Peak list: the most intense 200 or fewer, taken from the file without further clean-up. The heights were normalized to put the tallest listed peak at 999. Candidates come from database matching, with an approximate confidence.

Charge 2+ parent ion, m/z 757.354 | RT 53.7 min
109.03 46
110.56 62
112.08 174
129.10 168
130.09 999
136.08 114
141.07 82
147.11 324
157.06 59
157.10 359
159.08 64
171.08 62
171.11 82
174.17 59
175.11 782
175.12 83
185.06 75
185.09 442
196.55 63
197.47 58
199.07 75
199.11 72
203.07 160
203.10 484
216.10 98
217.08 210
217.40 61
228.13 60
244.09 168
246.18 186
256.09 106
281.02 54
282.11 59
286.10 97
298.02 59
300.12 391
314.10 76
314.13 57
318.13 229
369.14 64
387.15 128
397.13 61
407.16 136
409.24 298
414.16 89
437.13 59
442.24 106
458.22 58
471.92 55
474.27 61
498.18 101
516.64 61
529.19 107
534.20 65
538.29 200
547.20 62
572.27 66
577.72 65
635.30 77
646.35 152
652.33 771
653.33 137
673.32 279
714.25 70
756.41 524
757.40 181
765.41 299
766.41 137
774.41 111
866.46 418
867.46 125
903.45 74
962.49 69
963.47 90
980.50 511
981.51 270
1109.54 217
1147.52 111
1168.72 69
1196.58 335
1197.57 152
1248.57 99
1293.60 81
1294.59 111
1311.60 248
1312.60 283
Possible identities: {"TTDSENTINEYVK": "99%"}
Mods: none; Chemical formula: C63H100N16O27; Explained intensity: 67%; Cleavages seen: 11 of 12; Species: Sparus aurata; Neutral mass: 1512.693 Da; Residues the ladder does not order: none
Ions assigned: 147.11 [y1 +K], 246.18 [y2 +V], 409.24 [y3 +Y], 538.29 [y4 +E], 652.33 [y5 +N], 765.41 [y6 +I], 866.46 [y7 +T], 980.50 [y8 +N], 1109.54 [y9 +E], 1196.58 [y10 +S], 1311.60 [y11 +D], 203.10 [b2 +TT], 318.13 [b3 +D], 534.20 [b5 +SE], 129.10 [y1-H2O], 130.09 [y1-NH3], 635.30 [y5-NH3], 962.49 [y8-H2O], 963.47 [y8-NH3], 1293.60 [y11-H2O], 185.09 [b2-H2O], 300.12 [b3-H2O], 387.15 [b4-H2O], 175.11 [a2], 185.06 [DS-H2O internal], 199.07 [TD-H2O internal], 203.07 [DS internal], 216.10 [NT internal], 217.08 [TD internal], 228.13 [IN internal], 244.09 [EN internal], 407.16 [NEY internal], 458.22 [ENTI internal], 136.08 [Imm-Y], 653.33 [y5 iso1], 766.41 [y6 iso1], 867.46 [y7 iso1], 981.51 [y8 iso1], 1312.60 [y11 iso1]

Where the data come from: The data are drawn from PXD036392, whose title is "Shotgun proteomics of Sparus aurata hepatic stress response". Species: Sparus aurata. Protein cleavage by trypsin. Mass spectrometer used: Q Exactive.